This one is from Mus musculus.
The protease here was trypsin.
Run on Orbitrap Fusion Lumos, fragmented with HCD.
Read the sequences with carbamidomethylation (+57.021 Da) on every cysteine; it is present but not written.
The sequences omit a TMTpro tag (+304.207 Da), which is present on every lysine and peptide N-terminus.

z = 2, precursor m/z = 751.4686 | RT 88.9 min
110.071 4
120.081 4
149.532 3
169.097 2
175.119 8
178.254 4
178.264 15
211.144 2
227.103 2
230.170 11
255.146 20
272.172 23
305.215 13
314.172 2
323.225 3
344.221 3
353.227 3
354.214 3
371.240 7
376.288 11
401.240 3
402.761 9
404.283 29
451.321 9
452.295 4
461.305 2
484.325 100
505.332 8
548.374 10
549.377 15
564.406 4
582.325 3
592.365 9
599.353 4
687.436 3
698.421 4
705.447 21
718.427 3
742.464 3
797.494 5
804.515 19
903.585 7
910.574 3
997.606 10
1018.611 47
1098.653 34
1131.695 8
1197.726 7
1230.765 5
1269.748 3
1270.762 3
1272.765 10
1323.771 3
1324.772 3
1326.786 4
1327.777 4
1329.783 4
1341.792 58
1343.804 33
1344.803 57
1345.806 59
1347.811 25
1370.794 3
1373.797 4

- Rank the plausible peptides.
  VTSLVVDIVPR (confidence 99%)

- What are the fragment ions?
  175.119 (y1); 255.146 (y2-NH3); 272.172 (y2); 305.215 (tag ion); 314.172 (int VVD); 353.227 (y3-H2O); 354.214 (y3-NH3); 371.240 (y3); 376.288 (a1); 401.240 (int TSLV); 404.283 (b1); 484.325 (y4); 505.332 (b2); 582.325 (y5-NH3); 592.365 (b3); 599.353 (y5); 687.436 (b4-H2O); 698.421 (y6); 705.447 (b4); 742.464 (precursor-H2O++); 797.494 (y7); 804.515 (b5); 903.585 (b6); 910.574 (y8); 997.606 (y9); 1018.611 (b7); 1098.653 (y10); 1131.695 (b8); 1230.765 (b9)

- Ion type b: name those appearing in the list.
  b1, b2, b3, b4, b5, b6, b7, b8 and b9.